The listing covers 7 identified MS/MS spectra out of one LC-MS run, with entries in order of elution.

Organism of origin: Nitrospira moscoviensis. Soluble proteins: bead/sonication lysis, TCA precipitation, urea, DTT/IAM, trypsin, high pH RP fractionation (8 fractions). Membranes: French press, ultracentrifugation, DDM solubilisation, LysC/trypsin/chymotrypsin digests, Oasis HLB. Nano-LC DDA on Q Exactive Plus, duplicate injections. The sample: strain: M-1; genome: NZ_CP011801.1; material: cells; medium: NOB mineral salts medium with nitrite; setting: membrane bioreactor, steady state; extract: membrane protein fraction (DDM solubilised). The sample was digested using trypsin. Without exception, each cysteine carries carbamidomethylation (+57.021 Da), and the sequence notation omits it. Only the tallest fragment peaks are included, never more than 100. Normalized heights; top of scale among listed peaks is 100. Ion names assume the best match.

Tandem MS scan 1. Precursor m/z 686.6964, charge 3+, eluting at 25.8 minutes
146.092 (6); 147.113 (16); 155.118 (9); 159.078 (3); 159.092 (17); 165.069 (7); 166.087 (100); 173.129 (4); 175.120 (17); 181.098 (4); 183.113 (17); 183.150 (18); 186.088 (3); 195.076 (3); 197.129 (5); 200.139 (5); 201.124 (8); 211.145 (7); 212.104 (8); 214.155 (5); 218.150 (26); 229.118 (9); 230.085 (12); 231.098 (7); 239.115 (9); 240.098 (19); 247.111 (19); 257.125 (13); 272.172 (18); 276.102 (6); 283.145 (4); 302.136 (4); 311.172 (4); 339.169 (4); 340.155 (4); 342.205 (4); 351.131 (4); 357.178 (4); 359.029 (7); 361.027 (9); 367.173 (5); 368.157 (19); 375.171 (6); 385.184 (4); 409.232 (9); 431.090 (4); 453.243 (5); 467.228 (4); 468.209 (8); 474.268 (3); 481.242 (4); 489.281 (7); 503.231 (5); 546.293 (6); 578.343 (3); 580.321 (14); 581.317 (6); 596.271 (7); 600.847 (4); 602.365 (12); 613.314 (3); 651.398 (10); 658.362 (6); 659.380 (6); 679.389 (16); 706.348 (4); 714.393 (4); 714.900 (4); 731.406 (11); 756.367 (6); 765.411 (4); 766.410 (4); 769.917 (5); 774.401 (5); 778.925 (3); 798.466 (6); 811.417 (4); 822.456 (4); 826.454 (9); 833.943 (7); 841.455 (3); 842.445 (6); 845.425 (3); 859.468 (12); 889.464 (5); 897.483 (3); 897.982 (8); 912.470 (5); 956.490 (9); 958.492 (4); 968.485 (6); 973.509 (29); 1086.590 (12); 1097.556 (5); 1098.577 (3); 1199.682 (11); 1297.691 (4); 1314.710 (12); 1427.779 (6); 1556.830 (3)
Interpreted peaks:
y1 147.113
y2 218.150
y4 489.281
y5 602.365
y6 731.406
y7 859.468
y8 973.509
y9 1086.590
y10 1199.682
y11 1314.710
y12 1427.779
y12²⁺ 714.393
y14²⁺ 842.445
b2 247.111
b3 375.171
b4 503.231
b16²⁺ 956.490
y2-H2O 200.139
y2-NH3 201.124
y7-H2O 841.455
y11-NH3 1297.691
y13-NH3²⁺ 769.917
y14-NH3²⁺ 833.943
y15-H2O²⁺ 897.483
y15-NH3²⁺ 897.982
b2-CH4SO 183.113
b3-CH4SO 311.172
internal IDL 342.205
internal QID 357.178
internal QQQ 385.184
y12²⁺ 13C 714.900
Top hit: VM[+15.9949]QQQIDLLNQELRDAK - confident, 99%
Elemental formula: C86H148N26O30S; Monoisotopic mass: 2057.0575 Da; Neutral mass: 2057.067 Da; Residues whose order the peaks leave open: V1-M2, R14-D15

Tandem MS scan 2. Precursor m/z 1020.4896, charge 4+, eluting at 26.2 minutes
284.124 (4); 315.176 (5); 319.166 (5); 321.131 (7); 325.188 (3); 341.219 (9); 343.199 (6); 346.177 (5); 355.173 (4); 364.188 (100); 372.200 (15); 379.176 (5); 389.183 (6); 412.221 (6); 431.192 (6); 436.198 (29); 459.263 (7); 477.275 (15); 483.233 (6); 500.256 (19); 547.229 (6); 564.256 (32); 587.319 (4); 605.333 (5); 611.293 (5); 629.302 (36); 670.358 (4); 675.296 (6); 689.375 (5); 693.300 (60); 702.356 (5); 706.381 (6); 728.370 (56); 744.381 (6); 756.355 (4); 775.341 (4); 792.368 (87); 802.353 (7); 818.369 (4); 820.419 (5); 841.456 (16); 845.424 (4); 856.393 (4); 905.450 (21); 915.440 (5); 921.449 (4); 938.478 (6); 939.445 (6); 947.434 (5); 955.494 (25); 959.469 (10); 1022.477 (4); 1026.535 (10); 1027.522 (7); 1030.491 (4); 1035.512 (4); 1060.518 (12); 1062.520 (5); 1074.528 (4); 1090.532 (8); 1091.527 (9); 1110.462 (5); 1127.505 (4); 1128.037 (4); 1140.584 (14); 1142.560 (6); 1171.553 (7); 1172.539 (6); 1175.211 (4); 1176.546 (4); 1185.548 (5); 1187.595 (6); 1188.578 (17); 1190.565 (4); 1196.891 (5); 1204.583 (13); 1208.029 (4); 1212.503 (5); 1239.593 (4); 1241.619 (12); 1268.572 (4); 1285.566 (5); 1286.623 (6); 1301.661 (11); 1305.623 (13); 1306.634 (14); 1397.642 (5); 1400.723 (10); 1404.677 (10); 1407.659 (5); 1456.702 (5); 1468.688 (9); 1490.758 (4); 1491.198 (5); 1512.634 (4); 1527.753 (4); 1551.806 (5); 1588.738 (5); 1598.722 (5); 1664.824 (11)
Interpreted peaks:
y3 379.176
y4 436.198
y5 564.256
y6 693.300
y7 792.368
y8 905.450
y10 1090.532
y11 1204.583
y12 1305.623
y13 1468.688
b3 364.188
b4 477.275
b5 605.333
b6 706.381
b9 1035.512
b14 1664.824
b21²⁺ 1241.619
y3-CH4SO 315.176
y4-CH4SO 372.200
y5-CH4SO 500.256
y5-NH3 547.229
y6-CH4SO 629.302
y6-H2O 675.296
y7-CH4SO 728.370
y7-NH3 775.341
y8-CH4SO 841.456
y9-CH4SO 955.494
y10-CH4SO 1026.535
y11-CH4SO 1140.584
b3-H2O 346.177
b4-H2O 459.263
b5-H2O 587.319
internal PEG 284.124
internal LQT-H2O 325.188
internal VLQ 341.219
internal LQT 343.199
internal PEGK 412.221
internal TSQN 431.192
y10 13C 1091.527
y12 13C 1306.634
Top hit: TYVLQTSQNPYRVNPEGKYDQEYTNANIVEQGM[+15.9949]GR - confident, 99%
Elemental formula: C175H268N50O61S; Monoisotopic mass: 4077.9127 Da; Neutral mass: 4077.929 Da; Residues whose order the peaks leave open: T1-V3, S7-N9, P10-N14, P15-Q21, A26-N27, M33-R35

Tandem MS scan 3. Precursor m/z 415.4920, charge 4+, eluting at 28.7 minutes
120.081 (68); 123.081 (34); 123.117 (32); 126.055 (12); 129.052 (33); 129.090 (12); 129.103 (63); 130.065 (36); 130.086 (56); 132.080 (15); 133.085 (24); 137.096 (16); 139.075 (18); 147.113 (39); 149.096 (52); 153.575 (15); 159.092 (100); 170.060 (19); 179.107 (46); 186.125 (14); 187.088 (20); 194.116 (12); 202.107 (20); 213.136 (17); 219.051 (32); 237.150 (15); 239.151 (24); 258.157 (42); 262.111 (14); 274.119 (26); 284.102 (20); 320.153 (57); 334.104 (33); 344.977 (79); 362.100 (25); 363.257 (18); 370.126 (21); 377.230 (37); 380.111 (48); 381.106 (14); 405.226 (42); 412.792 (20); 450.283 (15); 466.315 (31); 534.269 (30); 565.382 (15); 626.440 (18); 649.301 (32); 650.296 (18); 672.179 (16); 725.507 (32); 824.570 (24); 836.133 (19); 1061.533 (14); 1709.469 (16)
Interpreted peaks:
y1 147.113
y5 626.440
y6 725.507
y6²⁺ 363.257
y7 824.570
y7²⁺ 412.792
b2 258.157
b3 405.226
b4 534.269
b5 649.301
y1-H2O 129.103
y1-NH3 130.086
a3 377.230
internal VRPL 466.315
F immonium 120.081
W immonium 159.092
Top hit: RTFEDWVVRPLLK - confident, 99%
Elemental formula: C78H123N21O19; Monoisotopic mass: 1657.9304 Da; Neutral mass: 1657.939 Da; Residues whose order the peaks leave open: R1-T2, R9-L12

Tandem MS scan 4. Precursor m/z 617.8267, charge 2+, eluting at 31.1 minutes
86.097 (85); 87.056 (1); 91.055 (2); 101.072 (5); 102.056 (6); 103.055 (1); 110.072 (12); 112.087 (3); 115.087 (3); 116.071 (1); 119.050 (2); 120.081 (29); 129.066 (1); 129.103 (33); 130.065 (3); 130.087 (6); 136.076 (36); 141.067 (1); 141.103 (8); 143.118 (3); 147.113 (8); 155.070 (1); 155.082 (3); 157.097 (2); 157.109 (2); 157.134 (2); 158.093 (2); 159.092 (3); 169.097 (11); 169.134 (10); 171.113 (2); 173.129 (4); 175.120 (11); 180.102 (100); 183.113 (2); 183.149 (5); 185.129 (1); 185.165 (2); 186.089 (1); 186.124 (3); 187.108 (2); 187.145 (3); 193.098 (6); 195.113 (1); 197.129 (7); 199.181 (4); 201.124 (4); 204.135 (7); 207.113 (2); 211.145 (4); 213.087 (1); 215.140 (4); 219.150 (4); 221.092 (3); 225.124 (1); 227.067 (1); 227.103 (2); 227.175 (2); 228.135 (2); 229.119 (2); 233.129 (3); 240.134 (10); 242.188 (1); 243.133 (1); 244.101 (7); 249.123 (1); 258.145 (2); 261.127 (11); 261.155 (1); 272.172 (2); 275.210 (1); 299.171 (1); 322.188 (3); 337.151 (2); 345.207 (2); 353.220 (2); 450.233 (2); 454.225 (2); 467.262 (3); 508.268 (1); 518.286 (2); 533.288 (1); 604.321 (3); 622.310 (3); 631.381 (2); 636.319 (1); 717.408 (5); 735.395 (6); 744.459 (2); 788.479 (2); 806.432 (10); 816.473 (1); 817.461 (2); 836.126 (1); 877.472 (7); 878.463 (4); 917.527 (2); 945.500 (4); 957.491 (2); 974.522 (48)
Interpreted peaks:
y1 175.120
y2 322.188
y3 508.268
y4 622.310
y5 735.395
y6 806.432
y7 877.472
y8 974.522
b2 261.127
y1-H2O 157.109
y1-NH3 158.093
y8-NH3 957.491
b2-CH4SO 197.129
a2 233.129
internal PAA 240.134
internal ALN 299.171
internal PAAL 353.220
internal PAALN 467.262
L/I immonium 86.097
N immonium 87.056
R-NH3 immonium 112.087
F immonium 120.081
W immonium 159.092
Top hit: LM[+15.9949]PAALNWFR - confident, 99%
Elemental formula: C58H87N15O13S; Monoisotopic mass: 1233.6328 Da; Neutral mass: 1233.639 Da; Residues whose order the peaks leave open: L1-M2

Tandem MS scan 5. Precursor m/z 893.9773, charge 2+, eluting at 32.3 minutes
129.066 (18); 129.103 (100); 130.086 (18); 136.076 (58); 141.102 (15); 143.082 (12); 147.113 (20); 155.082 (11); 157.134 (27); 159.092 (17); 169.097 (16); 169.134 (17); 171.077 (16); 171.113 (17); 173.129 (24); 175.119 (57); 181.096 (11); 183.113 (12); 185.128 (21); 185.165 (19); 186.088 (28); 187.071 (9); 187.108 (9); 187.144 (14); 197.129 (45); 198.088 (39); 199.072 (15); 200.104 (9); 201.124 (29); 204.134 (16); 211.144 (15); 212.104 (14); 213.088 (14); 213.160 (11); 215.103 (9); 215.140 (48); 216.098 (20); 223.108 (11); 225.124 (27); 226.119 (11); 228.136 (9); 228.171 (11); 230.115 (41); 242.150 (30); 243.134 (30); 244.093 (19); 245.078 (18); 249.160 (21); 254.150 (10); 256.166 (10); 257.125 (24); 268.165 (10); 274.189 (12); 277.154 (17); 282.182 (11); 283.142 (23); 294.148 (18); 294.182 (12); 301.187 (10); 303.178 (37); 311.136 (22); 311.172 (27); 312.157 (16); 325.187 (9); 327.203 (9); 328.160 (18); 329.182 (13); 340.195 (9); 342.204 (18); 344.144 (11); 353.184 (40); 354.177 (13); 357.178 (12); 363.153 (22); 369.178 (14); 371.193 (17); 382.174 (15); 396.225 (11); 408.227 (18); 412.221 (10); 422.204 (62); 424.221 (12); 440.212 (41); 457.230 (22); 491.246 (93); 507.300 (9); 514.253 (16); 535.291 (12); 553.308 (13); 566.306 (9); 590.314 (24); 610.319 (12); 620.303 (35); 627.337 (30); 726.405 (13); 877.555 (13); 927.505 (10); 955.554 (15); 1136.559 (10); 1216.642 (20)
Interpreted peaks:
y3 363.153
y4 491.246
y5 590.314
y11 1216.642
b2 243.134
b3 371.193
y2-H2O 244.093
y2-NH3 245.078
b2-H2O 225.124
b3-H2O 353.184
b4-H2O 440.212
b6-H2O 610.319
a2 215.140
internal LQS-H2O 311.172
internal LQS 329.182
internal VEL 342.204
internal DVE 344.144
internal LDVE 457.230
Top hit: ELQSLGLDVELVKTQD - fairly confident, 90%
Elemental formula: C77H131N19O29; Monoisotopic mass: 1785.9360 Da; Neutral mass: 1785.940 Da; Residues whose order the peaks leave open: E1-L2, S4-L5, G6-L11, T14-D16

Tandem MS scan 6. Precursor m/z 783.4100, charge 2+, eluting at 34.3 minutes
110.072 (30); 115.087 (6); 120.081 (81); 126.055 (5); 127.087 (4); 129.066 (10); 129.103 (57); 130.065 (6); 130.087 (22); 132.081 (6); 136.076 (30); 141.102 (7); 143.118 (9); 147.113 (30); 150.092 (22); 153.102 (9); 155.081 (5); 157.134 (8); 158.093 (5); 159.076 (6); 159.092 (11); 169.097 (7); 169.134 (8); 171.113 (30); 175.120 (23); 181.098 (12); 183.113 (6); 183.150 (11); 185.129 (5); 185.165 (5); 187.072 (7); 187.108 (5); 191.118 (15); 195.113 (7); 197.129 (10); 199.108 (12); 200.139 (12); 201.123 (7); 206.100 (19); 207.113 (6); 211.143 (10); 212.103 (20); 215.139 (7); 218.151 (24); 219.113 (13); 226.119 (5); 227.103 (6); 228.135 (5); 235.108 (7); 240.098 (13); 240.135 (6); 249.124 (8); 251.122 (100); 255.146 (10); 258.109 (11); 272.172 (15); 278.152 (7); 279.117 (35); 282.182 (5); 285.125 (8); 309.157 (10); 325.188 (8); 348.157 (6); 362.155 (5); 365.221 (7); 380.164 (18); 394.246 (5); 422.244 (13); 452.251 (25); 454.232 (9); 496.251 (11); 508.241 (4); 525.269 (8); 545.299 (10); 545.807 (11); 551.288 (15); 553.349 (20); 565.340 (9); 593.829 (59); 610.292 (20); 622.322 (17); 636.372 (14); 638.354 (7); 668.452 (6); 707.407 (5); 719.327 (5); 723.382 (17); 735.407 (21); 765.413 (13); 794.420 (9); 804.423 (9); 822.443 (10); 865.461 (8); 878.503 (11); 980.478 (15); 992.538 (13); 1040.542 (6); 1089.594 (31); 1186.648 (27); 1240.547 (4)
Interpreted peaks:
y1 147.113
y2 218.151
y3 365.221
y4 452.251
y5 565.340
y6 636.372
y7 765.413
y8 878.503
y9 992.538
y10 1089.594
y10²⁺ 545.299
y11 1186.648
y11²⁺ 593.829
b2 279.117
b3 380.164
y1-H2O 129.103
y1-NH3 130.087
y2-H2O 200.139
y2-NH3 201.123
b3-H2O 362.155
a2 251.122
internal PPN 309.157
internal PNL 325.188
internal PNLE 454.232
internal PNLEA 525.269
internal PPNLEA 622.322
internal PNLEAI 638.354
F immonium 120.081
Top hit: MFTPPNLEAISFAK - confident, 99%
Elemental formula: C73H112N16O20S; Monoisotopic mass: 1564.7960 Da; Neutral mass: 1564.805 Da; Residues whose order the peaks leave open: M1-F2

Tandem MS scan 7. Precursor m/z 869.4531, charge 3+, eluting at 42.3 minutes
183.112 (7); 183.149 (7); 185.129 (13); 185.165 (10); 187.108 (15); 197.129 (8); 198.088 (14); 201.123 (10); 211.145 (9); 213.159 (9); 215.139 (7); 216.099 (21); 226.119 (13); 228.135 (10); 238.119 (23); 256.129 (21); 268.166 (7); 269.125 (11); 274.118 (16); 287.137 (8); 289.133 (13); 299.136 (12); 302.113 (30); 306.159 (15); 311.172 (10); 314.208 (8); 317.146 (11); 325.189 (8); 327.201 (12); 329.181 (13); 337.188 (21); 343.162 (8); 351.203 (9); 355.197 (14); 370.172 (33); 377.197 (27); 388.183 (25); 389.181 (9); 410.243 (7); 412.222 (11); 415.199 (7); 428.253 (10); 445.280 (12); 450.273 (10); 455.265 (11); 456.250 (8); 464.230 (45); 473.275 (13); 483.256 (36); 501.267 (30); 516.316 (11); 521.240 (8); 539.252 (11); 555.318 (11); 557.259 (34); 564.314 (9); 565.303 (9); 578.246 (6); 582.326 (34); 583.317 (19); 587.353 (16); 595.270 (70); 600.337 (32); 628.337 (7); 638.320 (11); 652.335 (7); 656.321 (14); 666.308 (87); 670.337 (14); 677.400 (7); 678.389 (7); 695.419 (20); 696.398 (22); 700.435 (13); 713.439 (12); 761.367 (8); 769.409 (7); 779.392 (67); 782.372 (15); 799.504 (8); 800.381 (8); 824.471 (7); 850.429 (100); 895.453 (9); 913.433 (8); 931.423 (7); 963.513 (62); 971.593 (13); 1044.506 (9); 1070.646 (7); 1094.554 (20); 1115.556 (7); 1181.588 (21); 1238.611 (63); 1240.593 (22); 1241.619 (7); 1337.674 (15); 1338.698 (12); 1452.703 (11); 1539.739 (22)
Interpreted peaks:
y2 306.159
y3 377.197
y4 464.230
y5 595.270
y6 666.308
y7 779.392
y8 850.429
y9 963.513
y10 1094.554
y11 1181.588
y12 1238.611
y13 1337.674
y14 1452.703
y15 1539.739
b3 287.137
b4 388.183
b5 501.267
b6 600.337
y2-NH3 289.133
y5-NH3 578.246
b3-H2O 269.125
b4-H2O 370.172
b5-H2O 483.256
b6-H2O 582.326
b7-NH3 696.398
a5 473.275
internal LP-CO 183.149
internal IA 185.129
internal LV-CO 185.165
internal SV 187.108
internal TL-H2O 197.129
internal TN-H2O 198.088
internal LP 211.145
internal LV 213.159
internal TL 215.139
internal TN 216.099
internal PAS-H2O 238.119
internal PAS 256.129
internal TNT-H2O 299.136
internal NTL-H2O 311.172
internal TLV 314.208
internal TNT 317.146
internal NTL 329.181
internal PASV 355.197
internal NTLV 428.253
internal PASVSD 557.259
Top hit: ATNTLVLPASVSDVGSMIALAMSAMR - confident, 99%
Elemental formula: C110H192N30O36S3; Monoisotopic mass: 2605.3278 Da; Neutral mass: 2605.337 Da; Residues whose order the peaks leave open: A1-N3, L7-V11, M25-R26